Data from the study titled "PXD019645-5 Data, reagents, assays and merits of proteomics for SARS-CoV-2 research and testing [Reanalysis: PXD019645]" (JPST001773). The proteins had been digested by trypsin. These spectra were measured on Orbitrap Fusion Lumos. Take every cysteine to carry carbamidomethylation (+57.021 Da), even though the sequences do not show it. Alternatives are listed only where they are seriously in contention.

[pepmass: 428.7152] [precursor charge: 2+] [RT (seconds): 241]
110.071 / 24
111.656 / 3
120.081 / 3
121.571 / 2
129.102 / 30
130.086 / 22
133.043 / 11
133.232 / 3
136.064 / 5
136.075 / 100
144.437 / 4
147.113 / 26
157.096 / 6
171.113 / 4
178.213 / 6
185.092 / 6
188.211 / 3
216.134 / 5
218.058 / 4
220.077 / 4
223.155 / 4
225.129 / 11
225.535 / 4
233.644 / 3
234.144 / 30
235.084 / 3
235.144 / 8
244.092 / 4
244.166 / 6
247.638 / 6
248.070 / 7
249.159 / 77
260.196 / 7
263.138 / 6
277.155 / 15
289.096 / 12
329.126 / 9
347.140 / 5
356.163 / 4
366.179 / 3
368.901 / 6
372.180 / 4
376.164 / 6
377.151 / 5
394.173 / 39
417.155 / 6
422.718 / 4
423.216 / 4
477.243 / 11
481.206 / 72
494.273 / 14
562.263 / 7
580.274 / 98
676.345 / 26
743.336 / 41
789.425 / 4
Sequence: LYVSCSK
Match confidence: 99%
Chemical formula: C37H61N9O12S
Calculated monoisotopic mass: 855.4160 Da
Precursor error: -0.2 ppm
Cleavages seen: 6 of 6
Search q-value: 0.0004
Fragment annotation: 147.113 -> y1 +K | 234.144 -> y2 +S | 394.173 -> y3 +C | 481.206 -> y4 +S | 580.274 -> y5 +V | 743.336 -> y6 +Y | 277.155 -> b2 +LY | 129.102 -> y1-H2O | 130.086 -> y1-NH3 | 216.134 -> y2-H2O | 376.164 -> y3-H2O | 377.151 -> y3-NH3 | 562.263 -> y5-H2O | 249.159 -> a2 | 235.144 -> internal YV-CO | 248.070 -> internal SC | 263.138 -> internal YV | 329.126 -> internal VSC-H2O | 347.140 -> internal VSC | 133.043 -> imm. C(cam) | 136.075 -> imm. Y